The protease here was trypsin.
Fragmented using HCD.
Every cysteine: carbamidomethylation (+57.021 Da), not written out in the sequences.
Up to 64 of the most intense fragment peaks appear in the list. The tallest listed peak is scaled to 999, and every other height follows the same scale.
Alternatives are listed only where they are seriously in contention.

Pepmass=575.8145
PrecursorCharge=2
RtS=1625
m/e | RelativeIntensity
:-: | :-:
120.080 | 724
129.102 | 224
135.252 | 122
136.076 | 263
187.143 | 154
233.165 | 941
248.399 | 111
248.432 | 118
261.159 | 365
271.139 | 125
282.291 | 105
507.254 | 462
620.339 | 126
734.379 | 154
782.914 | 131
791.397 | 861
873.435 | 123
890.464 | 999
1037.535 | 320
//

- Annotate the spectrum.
  120.080: F immonium
233.165: a2
261.159: b2
271.139: int VGN
507.254: y5
620.339: y6
734.379: y7
791.397: y8
873.435: y9-NH3
890.464: y9
1037.535: y10

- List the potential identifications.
  1. IFVGNISSSAR: almost certain